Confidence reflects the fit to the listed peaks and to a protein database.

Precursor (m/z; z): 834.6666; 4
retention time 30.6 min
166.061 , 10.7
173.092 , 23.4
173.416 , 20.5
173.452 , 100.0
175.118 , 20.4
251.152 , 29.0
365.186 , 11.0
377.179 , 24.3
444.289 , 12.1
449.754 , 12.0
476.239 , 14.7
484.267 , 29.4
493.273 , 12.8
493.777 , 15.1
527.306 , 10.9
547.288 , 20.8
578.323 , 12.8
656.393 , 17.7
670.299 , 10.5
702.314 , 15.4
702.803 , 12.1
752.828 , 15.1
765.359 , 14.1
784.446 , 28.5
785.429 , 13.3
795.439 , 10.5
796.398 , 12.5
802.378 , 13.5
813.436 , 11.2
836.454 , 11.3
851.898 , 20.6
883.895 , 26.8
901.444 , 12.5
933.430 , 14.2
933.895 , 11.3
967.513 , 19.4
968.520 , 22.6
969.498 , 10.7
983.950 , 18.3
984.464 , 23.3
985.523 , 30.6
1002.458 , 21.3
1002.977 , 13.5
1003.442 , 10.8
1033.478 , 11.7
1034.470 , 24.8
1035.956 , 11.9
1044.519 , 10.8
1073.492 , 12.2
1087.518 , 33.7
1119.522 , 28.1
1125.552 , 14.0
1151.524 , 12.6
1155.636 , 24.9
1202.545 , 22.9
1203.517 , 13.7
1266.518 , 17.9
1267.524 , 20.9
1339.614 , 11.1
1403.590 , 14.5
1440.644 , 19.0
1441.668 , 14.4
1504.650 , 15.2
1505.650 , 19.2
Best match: TAIKEIQNSIGITTVYVTHDQEEAM[Oxidation]AVSDR (99%)
Mods: oxidation on M25 | Matched intensity: 52% | Bond coverage: 19 of 29 | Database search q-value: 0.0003 | Observed mass: 3334.637 Da | Stretches of unproven order: T1-A2, I3-I6, Y16-V17, D20-E23, A24-M25, S28-D29
What each peak is: 173.092 [b2], 175.118 [y1], 377.179 [y3], 449.754 [b8^2+], 476.239 [y4], 484.267 [b9-18^2+], 493.273 [b9^2+], 493.777 [b9^2+ isotope], 547.288 [y5], 578.323 [b11^2+], 656.393 [b6], 752.828 [y13^2+], 765.359 [y7], 784.446 [b7], 883.895 [y15^2+], 933.430 [y16^2+], 967.513 [b9-18], 968.520 [b9-17], 983.950 [y17^2+], 985.523 [b9], 1034.470 [y18^2+], 1087.518 [y20-64^2+], 1119.522 [y20^2+], 1155.636 [b11], 1266.518 [y11], 1267.524 [y11 isotope], 1403.590 [y12], 1440.644 [y13-64], 1504.650 [y13], 1505.650 [y13 isotope]

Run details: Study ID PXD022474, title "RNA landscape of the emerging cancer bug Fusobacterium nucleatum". Organism of origin: Fusobacterium nucleatum subsp. nucleatum ATCC 23726. The protease used was trypsin. Instrument and fragmentation method: Orbitrap Fusion, HCD.